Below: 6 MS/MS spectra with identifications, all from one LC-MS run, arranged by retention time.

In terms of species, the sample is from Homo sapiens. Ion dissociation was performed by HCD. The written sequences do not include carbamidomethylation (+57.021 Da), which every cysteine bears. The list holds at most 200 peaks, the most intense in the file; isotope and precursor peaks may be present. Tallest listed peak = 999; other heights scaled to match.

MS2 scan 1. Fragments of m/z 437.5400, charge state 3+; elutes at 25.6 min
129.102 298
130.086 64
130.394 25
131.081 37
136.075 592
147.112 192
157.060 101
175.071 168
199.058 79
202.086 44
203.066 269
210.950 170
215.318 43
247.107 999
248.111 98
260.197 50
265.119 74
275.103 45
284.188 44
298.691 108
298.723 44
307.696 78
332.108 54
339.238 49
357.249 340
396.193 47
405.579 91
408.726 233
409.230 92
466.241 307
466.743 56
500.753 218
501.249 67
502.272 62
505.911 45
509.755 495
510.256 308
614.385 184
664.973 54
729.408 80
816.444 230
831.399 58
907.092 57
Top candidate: EYSDSDEKPLK
Conf.: 0.99
Modifications: none
Organism: Homo sapiens
Order taken from the database: E1-Y2, E7-K8
Identified fragments: 147.11 [y1 +K]; 260.20 [y2 +L]; 357.25 [y3 +P]; 614.39 [y5 +EK]; 307.70 [y5++]; 729.41 [y6 +D]; 816.44 [y7 +S]; 408.73 [y7++]; 466.24 [y8++ +D]; 509.76 [y9++ +S]; 129.10 [y1-H2O]; 130.09 [y1-NH3]; 339.24 [y3-H2O]; 298.69 [y5-H2O++]; 500.75 [y9-H2O++]; 275.10 [b2-H2O]; 265.12 [a2]; 175.07 [int SD-CO]; 203.07 [int SD]; 332.11 [int SDE]; 136.08 [imm. Y]; 409.23 [y7++ isotope]; 466.74 [y8++ isotope]; 510.26 [y9++ isotope]

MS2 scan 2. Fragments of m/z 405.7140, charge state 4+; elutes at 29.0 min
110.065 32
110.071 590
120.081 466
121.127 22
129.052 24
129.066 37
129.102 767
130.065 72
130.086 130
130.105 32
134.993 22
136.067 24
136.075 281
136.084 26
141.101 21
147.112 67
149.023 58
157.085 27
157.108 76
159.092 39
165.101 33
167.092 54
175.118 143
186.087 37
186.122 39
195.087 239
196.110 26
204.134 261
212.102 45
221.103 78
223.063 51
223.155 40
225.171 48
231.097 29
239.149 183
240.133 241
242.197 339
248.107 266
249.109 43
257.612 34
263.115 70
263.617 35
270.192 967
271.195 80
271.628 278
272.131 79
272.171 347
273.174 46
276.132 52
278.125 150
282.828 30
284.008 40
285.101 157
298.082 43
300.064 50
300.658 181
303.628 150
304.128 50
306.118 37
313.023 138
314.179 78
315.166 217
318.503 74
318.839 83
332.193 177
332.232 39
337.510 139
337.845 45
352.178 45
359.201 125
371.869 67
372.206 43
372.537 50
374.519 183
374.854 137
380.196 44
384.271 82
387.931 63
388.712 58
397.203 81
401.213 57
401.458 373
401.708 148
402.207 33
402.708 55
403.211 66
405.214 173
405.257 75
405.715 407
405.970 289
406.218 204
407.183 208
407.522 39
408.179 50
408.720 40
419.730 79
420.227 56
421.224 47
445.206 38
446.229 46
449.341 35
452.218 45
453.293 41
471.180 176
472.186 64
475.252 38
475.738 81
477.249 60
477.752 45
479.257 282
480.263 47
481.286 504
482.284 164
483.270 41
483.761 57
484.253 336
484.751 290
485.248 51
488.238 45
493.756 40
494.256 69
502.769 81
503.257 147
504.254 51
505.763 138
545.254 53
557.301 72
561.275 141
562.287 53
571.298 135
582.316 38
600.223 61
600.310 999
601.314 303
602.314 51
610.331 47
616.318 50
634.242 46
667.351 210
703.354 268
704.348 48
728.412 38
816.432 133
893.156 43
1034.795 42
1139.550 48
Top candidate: RIPNEGHISHFQGK
Conf.: 0.99
Modifications: none
Organism: Homo sapiens
Order taken from the database: R1-I2, P3-N4
Identified fragments: 147.11 [y1 +K]; 204.13 [y2 +G]; 332.19 [y3 +Q]; 479.26 [y4 +F]; 240.13 [y4++]; 616.32 [y5 +H]; 703.35 [y6 +S]; 352.18 [y6++]; 816.43 [y7 +I]; 408.72 [y7++]; 477.25 [y8++ +H]; 318.50 [y8+++]; 505.76 [y9++ +G]; 337.51 [y9+++]; 1139.55 [y10 +E]; 270.19 [b2 +RI]; 481.29 [b4 +PN]; 610.33 [b5 +E]; 667.35 [b6 +G]; 502.77 [b9++ +HIS]; 571.30 [b10++ +H]; 129.10 [y1-H2O]; 130.09 [y1-NH3]; 186.12 [y2-H2O]; 314.18 [y3-H2O]; 315.17 [y3-NH3]; 561.28 [y10-H2O++]; 175.12 [b3-H2O++]; 493.76 [b9-H2O++]; 494.26 [b9-NH3++]; 562.29 [b10-H2O++]; 242.20 [a2]; 453.29 [a4]; 401.21 [precursor-H2O++++]; 401.46 [precursor-NH3++++]; 405.72 [precursor++++]; 167.09 [int GH-CO]; 186.09 [int QG]; 195.09 [int GH]; 212.10 [int PN]; 276.13 [int FQ]; 485.25 [int ISHF]; 110.07 [imm. H]; 120.08 [imm. F]; 130.11 [y1-H2O isotope]; 271.20 [b2 isotope]; 318.84 [y8+++ isotope]; 337.85 [y9+++ isotope]; 401.71 [precursor-NH3++++ isotope]; 405.97 [precursor++++ isotope]; 406.22 [precursor++++ 2nd isotope]; 477.75 [y8++ isotope]; 480.26 [y4 isotope]

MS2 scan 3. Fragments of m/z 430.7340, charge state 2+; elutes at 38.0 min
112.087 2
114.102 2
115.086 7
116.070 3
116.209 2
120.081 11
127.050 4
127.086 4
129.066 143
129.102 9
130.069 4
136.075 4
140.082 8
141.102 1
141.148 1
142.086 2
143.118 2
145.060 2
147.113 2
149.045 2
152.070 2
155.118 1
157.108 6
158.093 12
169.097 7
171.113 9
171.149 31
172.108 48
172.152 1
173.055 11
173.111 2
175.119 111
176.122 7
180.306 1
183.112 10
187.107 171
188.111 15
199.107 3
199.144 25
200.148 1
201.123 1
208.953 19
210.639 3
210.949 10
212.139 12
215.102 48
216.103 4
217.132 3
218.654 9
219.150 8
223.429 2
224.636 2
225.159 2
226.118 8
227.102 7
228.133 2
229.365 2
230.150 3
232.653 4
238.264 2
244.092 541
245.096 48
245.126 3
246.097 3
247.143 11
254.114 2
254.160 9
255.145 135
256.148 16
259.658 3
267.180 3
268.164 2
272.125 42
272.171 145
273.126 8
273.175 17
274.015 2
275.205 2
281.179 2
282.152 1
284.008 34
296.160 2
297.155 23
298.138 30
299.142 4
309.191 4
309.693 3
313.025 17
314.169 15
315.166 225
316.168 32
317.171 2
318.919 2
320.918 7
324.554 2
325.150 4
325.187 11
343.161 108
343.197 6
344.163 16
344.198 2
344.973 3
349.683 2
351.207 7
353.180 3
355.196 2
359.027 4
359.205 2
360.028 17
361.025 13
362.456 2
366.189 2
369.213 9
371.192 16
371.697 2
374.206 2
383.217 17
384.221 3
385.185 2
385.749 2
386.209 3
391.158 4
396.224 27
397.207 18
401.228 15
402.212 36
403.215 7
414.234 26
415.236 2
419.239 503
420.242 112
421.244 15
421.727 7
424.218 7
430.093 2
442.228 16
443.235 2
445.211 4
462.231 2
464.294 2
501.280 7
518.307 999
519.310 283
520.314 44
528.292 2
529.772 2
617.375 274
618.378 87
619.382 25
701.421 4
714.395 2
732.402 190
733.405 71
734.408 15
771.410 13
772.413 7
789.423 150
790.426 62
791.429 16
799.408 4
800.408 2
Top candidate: AGDVVFPR
Conf.: 0.99
Modifications: none
Organism: Homo sapiens
Order taken from the database: none
Identified fragments: 175.12 [y1 +R]; 272.17 [y2 +P]; 419.24 [y3 +F]; 518.31 [y4 +V]; 259.66 [y4++]; 617.38 [y5 +V]; 309.19 [y5++]; 732.40 [y6 +D]; 789.42 [y7 +G]; 129.07 [b2 +AG]; 244.09 [b3 +D]; 343.16 [b4 +V]; 442.23 [b5 +V]; 157.11 [y1-H2O]; 158.09 [y1-NH3]; 254.16 [y2-H2O]; 255.15 [y2-NH3]; 401.23 [y3-H2O]; 402.21 [y3-NH3]; 501.28 [y4-NH3]; 714.40 [y6-H2O]; 771.41 [y7-H2O]; 386.21 [y7-H2O++]; 325.15 [b4-H2O]; 424.22 [b5-H2O]; 315.17 [a4]; 414.23 [a5]; 421.73 [precursor-H2O++]; 145.06 [int GD-CO]; 171.15 [int VV-CO]; 173.06 [int GD]; 187.11 [int DV-CO]; 199.14 [int VV]; 215.10 [int DV]; 217.13 [int FP-CO]; 219.15 [int VF-CO]; 245.13 [int FP]; 247.14 [int VF]; 272.13 [int GDV]; 314.17 [int DVV]; 344.20 [int VFP]; 371.19 [int GDVV]; 112.09 [imm. R-NH3]; 120.08 [imm. F]; 130.07 [b2 isotope]; 172.15 [int VV-CO isotope]; 176.12 [y1 isotope]; 188.11 [int DV-CO isotope]; 200.15 [int VV isotope]; 245.10 [b3 isotope]; 246.10 [b3 2nd isotope]; 256.15 [y2-NH3 isotope]; 273.13 [int GDV isotope]; 273.18 [y2 isotope]; 309.69 [y5++ isotope]; 316.17 [a4 isotope]; 317.17 [a4 2nd isotope]; 344.16 [b4 isotope]; 403.22 [y3-NH3 isotope]; 415.24 [a5 isotope]; 420.24 [y3 isotope]; 421.24 [y3 2nd isotope]; 443.24 [b5 isotope]; 519.31 [y4 isotope]; 520.31 [y4 2nd isotope]; 618.38 [y5 isotope]; 619.38 [y5 2nd isotope]; 733.41 [y6 isotope]; 734.41 [y6 2nd isotope]; 772.41 [y7-H2O isotope]; 790.43 [y7 isotope]; 791.43 [y7 2nd isotope]

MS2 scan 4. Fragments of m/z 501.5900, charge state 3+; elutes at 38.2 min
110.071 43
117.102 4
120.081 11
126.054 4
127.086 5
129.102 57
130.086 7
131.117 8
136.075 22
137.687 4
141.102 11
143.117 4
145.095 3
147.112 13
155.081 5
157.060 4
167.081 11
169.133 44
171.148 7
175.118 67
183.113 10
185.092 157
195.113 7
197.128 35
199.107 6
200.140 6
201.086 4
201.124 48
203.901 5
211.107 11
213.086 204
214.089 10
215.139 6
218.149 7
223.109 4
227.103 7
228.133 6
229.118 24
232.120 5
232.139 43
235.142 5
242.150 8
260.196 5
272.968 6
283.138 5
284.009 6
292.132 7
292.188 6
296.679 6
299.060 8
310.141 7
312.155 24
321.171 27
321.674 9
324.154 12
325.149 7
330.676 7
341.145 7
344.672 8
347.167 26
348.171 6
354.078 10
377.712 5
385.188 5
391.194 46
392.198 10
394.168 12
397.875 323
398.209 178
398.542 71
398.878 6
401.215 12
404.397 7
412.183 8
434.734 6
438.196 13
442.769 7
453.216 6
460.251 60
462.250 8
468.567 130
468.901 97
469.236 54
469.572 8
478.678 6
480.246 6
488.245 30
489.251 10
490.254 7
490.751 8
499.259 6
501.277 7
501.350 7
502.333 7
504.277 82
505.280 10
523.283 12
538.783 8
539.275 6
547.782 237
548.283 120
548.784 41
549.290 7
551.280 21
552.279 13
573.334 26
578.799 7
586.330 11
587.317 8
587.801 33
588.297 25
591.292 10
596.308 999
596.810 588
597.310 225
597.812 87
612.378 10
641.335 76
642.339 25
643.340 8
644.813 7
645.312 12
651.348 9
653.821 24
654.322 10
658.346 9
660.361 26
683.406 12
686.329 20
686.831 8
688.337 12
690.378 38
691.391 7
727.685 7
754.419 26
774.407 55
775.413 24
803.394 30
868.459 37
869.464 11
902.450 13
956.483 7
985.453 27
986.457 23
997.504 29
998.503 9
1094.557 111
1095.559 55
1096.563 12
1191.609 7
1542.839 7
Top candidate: VPDPPENLHLSER
Conf.: 0.99
Modifications: none
Organism: Homo sapiens
Order taken from the database: S11-E12
Identified fragments: 175.12 [y1 +R]; 391.19 [y3 +SE]; 504.28 [y4 +L]; 641.34 [y5 +H]; 321.17 [y5++]; 754.42 [y6 +L]; 377.71 [y6++]; 868.46 [y7 +N]; 434.73 [y7++]; 997.50 [y8 +E]; 499.26 [y8++]; 1094.56 [y9 +P]; 547.78 [y9++]; 1191.61 [y10 +P]; 596.31 [y10++]; 397.88 [y10+++]; 653.82 [y11++ +D]; 468.57 [y12+++ +P]; 197.13 [b2 +VP]; 312.16 [b3 +D]; 587.80 [y10-NH3++]; 644.81 [y11-H2O++]; 645.31 [y11-NH3++]; 488.25 [b5-H2O]; 169.13 [a2]; 183.11 [int LS-H2O]; 185.09 [int PD-CO]; 195.11 [int PP]; 199.11 [int PE-CO]; 200.14 [int NL-CO]; 201.12 [int LS]; 213.09 [int PD]; 227.10 [int PE]; 228.13 [int NL]; 310.14 [int PDP]; 324.15 [int PPE]; 341.15 [int PEN]; 438.20 [int PPEN]; 551.28 [int PPENL]; 688.34 [int PPENLH]; 110.07 [imm. H]; 214.09 [int PD isotope]; 321.67 [y5++ isotope]; 392.20 [y3 isotope]; 398.21 [y10+++ isotope]; 398.54 [y10+++ 2nd isotope]; 398.88 [y10+++ 3rd isotope]; 468.90 [y12+++ isotope]; 469.24 [y12+++ 2nd isotope]; 469.57 [y12+++ 3rd isotope]; 489.25 [b5-H2O isotope]; 505.28 [y4 isotope]; 548.28 [y9++ isotope]; 548.78 [y9++ 2nd isotope]; 549.29 [y9++ 3rd isotope]; 552.28 [int PPENL isotope]; 596.81 [y10++ isotope]; 597.31 [y10++ 2nd isotope]; 597.81 [y10++ 3rd isotope]; 642.34 [y5 isotope]; 643.34 [y5 2nd isotope]; 654.32 [y11++ isotope]; 869.46 [y7 isotope]; 998.50 [y8 isotope]; 1095.56 [y9 isotope]; 1096.56 [y9 2nd isotope]

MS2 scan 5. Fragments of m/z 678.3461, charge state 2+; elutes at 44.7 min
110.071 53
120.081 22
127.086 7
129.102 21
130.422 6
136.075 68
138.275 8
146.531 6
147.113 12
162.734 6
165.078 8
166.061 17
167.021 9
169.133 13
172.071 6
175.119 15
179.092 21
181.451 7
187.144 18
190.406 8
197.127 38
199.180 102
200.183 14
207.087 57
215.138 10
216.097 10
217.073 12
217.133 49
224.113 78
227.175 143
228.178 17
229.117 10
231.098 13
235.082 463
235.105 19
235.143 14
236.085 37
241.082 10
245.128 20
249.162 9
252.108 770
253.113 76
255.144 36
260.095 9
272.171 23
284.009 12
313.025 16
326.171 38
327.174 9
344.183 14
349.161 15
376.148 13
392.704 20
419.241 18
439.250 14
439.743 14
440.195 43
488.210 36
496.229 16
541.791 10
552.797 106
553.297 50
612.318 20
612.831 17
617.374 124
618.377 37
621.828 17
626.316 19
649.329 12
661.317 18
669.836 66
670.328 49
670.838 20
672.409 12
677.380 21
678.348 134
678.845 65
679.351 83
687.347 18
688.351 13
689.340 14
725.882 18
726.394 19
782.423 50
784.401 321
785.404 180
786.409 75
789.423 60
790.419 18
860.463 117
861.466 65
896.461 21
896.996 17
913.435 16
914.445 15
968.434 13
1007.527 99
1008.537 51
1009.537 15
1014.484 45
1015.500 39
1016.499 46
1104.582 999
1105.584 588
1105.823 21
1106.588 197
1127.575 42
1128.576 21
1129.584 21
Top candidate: NHPFAGDVVFPR
Conf.: 0.99
Modifications: none
Organism: Homo sapiens
Order taken from the database: N1-H2, G6-D7
Identified fragments: 175.12 [y1 +R]; 272.17 [y2 +P]; 419.24 [y3 +F]; 617.37 [y5 +VV]; 789.42 [y7 +GD]; 860.46 [y8 +A]; 1007.53 [y9 +F]; 1104.58 [y10 +P]; 552.80 [y10++]; 252.11 [b2 +NH]; 349.16 [b3 +P]; 496.23 [b4 +F]; 255.14 [y2-NH3]; 612.32 [y11-H2O++]; 235.08 [b2-NH3]; 224.11 [a2]; 669.84 [precursor-NH3++]; 678.35 [precursor++]; 217.13 [int PF-CO]; 245.13 [int PF]; 488.21 [int PFAGD]; 110.07 [imm. H]; 120.08 [imm. F]; 236.09 [b2-NH3 isotope]; 253.11 [b2 isotope]; 553.30 [y10++ isotope]; 618.38 [y5 isotope]; 678.85 [precursor++ isotope]; 679.35 [precursor++ 2nd isotope]; 790.42 [y7 isotope]; 861.47 [y8 isotope]; 1008.54 [y9 isotope]; 1009.54 [y9 2nd isotope]; 1105.58 [y10 isotope]; 1106.59 [y10 2nd isotope]

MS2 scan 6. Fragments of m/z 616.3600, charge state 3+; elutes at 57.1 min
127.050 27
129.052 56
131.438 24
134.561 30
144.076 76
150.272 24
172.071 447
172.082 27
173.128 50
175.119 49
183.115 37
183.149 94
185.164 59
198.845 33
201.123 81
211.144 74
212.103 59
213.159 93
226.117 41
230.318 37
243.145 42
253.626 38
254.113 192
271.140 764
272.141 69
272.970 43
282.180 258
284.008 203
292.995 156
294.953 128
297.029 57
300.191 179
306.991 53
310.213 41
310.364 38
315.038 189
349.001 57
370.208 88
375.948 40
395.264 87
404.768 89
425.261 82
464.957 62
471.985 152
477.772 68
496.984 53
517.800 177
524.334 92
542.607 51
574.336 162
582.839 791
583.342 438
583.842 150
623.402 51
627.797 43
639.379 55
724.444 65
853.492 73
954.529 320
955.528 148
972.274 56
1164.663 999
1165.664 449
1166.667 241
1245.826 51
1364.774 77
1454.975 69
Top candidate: NGVVISIPLTETVVLHR
Conf.: 0.99
Modifications: none
Organism: Homo sapiens
Order taken from the database: N1-G2, I5-S6, P8-L9, L15-H16
Identified fragments: 175.12 [y1 +R]; 425.26 [y3 +LH]; 524.33 [y4 +V]; 623.40 [y5 +V]; 724.44 [y6 +T]; 853.49 [y7 +E]; 954.53 [y8 +T]; 477.77 [y8++]; 1164.66 [y10 +PL]; 582.84 [y10++]; 639.38 [y11++ +I]; 172.07 [b2 +NG]; 271.14 [b3 +V]; 370.21 [b4 +V]; 254.11 [b3-NH3]; 144.08 [a2]; 243.15 [a3]; 173.13 [int IS-CO]; 183.15 [int IP-CO]; 185.16 [int VI-CO]; 201.12 [int IS]; 211.14 [int IP]; 213.16 [int VI]; 282.18 [int VIS-H2O]; 300.19 [int VIS]; 272.14 [b3 isotope]; 583.34 [y10++ isotope]; 583.84 [y10++ 2nd isotope]; 955.53 [y8 isotope]; 1165.66 [y10 isotope]; 1166.67 [y10 2nd isotope]